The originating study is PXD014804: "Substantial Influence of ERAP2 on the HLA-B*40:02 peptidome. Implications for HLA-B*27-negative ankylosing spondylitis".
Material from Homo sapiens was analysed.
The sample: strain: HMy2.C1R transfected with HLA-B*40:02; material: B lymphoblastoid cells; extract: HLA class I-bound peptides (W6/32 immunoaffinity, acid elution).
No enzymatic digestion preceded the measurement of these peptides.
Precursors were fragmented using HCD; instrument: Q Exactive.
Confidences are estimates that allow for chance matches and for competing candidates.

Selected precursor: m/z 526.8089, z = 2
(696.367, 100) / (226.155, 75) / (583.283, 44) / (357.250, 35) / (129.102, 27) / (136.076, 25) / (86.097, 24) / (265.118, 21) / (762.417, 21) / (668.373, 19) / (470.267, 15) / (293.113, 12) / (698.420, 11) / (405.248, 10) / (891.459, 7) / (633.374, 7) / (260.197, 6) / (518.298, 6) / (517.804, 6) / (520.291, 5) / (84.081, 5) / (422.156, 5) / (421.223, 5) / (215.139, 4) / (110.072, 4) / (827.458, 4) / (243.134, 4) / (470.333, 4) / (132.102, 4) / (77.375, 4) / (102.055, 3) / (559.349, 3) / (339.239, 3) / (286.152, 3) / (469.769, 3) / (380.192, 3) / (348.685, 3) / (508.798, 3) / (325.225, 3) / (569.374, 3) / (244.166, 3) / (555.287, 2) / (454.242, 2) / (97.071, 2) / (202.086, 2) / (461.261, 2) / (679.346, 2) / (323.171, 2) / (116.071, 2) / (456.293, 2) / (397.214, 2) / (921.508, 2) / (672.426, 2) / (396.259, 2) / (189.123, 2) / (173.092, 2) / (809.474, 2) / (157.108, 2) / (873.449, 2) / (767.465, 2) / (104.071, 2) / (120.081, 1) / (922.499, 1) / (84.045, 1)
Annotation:
84.05	Imm-E-H2O
84.08	Imm-K-NH3
86.10	Imm-L/I
102.06	Imm-E
132.10	y1
215.14	EL-CO internal
226.16	PK internal
243.13	EL internal
260.20	y2
286.15	b2
339.24	y3-H2O
348.69	b6^2
357.25	y3
397.21	b7^2
454.24	b4
461.26	b8^2
470.33	y4
517.80	prec-H2O^2
518.30	prec-NH3^2
555.29	a5
583.28	b5
668.37	a6
679.35	b6-NH3
696.37	b6
767.47	y7
921.51	b8
Match: REPAELPKL
Confidence: 99%
Alternatives: none
PTMs: none
Chemical formula: C47H81N13O14
Backbone bonds with an ion: 6 of 8
Protein match: Napsin-A (NAPSA, O96009)
Residues the ladder does not order: R1-E2, P3-A4